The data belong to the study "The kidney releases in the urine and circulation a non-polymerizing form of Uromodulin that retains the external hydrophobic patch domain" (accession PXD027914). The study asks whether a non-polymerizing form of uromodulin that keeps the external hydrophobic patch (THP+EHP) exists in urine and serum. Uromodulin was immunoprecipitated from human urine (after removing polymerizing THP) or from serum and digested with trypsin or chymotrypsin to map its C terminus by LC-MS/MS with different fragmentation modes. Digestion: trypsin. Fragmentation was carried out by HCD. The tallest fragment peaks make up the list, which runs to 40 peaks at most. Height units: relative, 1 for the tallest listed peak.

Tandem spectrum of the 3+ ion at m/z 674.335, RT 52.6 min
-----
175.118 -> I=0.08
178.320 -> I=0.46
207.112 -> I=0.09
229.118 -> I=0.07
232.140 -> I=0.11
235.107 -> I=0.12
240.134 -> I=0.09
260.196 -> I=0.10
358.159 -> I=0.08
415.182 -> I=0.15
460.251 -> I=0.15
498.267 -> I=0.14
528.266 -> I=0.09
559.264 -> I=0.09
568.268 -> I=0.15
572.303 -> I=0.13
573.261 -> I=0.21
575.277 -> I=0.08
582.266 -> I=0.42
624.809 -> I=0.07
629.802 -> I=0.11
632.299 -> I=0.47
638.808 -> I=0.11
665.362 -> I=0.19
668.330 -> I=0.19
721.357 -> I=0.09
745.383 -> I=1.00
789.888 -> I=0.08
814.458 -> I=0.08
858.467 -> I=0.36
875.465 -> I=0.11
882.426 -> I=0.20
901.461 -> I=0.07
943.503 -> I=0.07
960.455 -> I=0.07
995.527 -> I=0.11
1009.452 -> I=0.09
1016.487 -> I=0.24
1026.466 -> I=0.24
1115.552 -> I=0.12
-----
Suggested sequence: EKANHSEVMHIIGDVEGR
Probability correct: 99%
PTMs: none; Elemental formula: C84H137N27O29S; Theoretical neutral mass: 2019.9796 Da; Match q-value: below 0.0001
What each peak is: y1 at 175.118, y2 at 232.140, y4 at 460.251, y5 at 575.277, y6 at 632.299, y7 at 745.383, y8 at 858.467, y9 at 995.527, y9++ at 498.267, y13++ at 721.357, y14++ at 789.888, y16++ at 882.426, b9 at 1026.466, b10++ at 582.266, b11++ at 638.808, b2-H2O at 240.134, b10-H2O++ at 573.261, b11-H2O++ at 629.802, p-H2O+++ at 668.330, internal-EV at 229.118
Probable second peptide in the scan: AYVDDLTPEQAK, charge 2, m/z 675.33; its peaks: b2 at 235.107, y5 at 572.303, y8 at 901.461, y9 at 1016.487, y10 at 1115.552